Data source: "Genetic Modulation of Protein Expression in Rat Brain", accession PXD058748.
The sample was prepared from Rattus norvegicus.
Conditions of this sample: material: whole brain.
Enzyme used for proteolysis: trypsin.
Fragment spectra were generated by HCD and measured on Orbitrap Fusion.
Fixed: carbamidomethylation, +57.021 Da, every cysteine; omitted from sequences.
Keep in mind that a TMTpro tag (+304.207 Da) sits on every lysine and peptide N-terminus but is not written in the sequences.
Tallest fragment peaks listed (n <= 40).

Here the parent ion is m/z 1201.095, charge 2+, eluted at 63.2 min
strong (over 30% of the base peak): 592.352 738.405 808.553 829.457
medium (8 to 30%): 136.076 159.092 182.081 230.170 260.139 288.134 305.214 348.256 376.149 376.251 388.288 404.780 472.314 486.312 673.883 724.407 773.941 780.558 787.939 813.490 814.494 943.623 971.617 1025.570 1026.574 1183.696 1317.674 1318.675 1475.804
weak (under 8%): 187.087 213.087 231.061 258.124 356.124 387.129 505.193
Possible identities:
- AKYPDYEVTWADDGY (confident, 99%)
Modifications: only the fixed ones | Elemental formula: C99[13C]14H159N19[15N]4O34 | Calculated mass: 2400.1771 Da | Matched intensity: 57% | Bond coverage: 7 of 14 | Protein match: 14 kDa phosphohistidine phosphatase (Phpt1, A6JT83) | Protein positions: 110-124 | Protein's organism: Rattus norvegicus | Precursor neutral mass: 2400.175 Da | Stretches of unproven order: P4-D5, Y6-E7, T9-G14
What each peak is: 738.405 (b7^2+), 808.553 (b2), 829.457 (b9-H2O^2+), 376.251 (b1), 159.092 (immonium W), 787.939 (b8^2+), 971.617 (b3), 305.214 (intact tag), 288.134 (internal TW), 1183.696 (b5), 943.623 (a3), 260.139 (internal TW-CO), 348.256 (a1), 136.076 (immonium Y), 182.081 (y1), 1475.804 (b7), 780.558 (a2), 376.149 (internal YPD), 505.193 (internal PDYE), 231.061 (internal DD), 258.124 (internal WA), 213.087 (internal PD)